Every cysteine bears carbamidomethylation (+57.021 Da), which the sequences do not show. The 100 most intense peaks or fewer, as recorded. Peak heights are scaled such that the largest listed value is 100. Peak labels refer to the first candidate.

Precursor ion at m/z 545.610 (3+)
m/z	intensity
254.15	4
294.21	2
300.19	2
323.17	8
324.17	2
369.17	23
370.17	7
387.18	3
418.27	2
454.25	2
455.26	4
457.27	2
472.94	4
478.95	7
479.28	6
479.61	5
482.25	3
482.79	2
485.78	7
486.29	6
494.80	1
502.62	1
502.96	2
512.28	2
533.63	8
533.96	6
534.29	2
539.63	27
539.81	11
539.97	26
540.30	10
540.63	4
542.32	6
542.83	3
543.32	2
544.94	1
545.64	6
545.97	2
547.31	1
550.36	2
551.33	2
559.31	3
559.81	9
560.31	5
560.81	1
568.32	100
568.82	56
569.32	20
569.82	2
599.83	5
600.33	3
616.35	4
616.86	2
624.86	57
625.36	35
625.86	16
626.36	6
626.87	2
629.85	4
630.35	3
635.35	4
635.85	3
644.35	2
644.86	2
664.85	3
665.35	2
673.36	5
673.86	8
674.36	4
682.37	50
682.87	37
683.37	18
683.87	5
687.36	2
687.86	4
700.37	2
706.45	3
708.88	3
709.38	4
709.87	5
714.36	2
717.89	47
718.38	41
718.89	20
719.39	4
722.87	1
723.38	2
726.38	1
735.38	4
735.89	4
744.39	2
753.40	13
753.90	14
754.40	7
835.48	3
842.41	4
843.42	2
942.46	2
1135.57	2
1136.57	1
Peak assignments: 294.21 -> y(2) +KF, 550.36 -> y(4) +KQ, 706.45 -> y(5) +R, 835.48 -> y(6) +E, 568.32 -> y(9)^2 +GNE, 624.86 -> y(10)^2 +L, 682.37 -> y(11)^2 +D, 717.89 -> y(12)^2 +A, 753.40 -> y(13)^2 +A, 387.18 -> b(4), 735.38 -> b(13)^2, 254.15 -> b(3)-H2O, 369.17 -> b(4)-H2O, 482.25 -> b(5)-H2O, 370.17 -> b(4)-H2O iso1
Top hit: EAADLGNEERKQKF
Confidence in the match: 99%
Calculated mass: 1633.8060 Da | Backbone bonds with an ion: 10 of 13 | Protein's organism: Homo sapiens | Measured neutral mass: 1633.808 Da

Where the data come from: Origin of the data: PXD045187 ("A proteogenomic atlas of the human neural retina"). Source species: Homo sapiens. The sample: material: neural retina; clinical group: healthy (no visual impairment). The enzyme used for digestion was chymotrypsin. These spectra were measured on timsTOF Pro 2. Expect fragment mass errors of up to 0.5 m/z.